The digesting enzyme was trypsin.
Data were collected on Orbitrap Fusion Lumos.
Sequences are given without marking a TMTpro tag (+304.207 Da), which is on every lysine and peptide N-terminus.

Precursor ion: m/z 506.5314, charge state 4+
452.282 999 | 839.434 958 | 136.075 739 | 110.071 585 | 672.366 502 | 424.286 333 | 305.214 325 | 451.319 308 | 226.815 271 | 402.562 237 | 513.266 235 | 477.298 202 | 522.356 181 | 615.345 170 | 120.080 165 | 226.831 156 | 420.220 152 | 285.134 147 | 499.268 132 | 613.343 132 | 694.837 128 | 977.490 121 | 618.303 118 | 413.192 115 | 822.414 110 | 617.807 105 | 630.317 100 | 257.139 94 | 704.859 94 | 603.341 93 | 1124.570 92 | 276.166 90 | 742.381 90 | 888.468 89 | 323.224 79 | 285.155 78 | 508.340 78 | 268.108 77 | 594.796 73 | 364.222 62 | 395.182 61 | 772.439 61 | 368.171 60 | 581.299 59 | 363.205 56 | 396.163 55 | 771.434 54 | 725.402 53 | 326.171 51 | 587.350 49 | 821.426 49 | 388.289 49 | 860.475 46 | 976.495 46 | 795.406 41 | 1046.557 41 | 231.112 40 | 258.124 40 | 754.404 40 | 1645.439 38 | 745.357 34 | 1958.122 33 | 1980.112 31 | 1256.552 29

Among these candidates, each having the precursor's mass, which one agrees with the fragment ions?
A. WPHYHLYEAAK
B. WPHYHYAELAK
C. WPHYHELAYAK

B

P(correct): 99%
Interpreted peaks:
451.319  y1
522.356  y2
725.402  b3
363.205  b3^2+
888.468  b4
513.266  b5^2+
594.796  b6^2+
630.317  b7^2+
694.837  b8^2+
860.475  a4
110.071  imm. H
136.075  imm. Y
305.214  tag ion
Apparently also in the isolation window: FYGVQFHPEVTHTR, charge 4, m/z 506.27; its peaks: y2 276.166, y5 613.343, b2 615.345, b3 672.366, y6 742.381, b4 771.434, y7 839.434, y8 976.495, b6 1046.557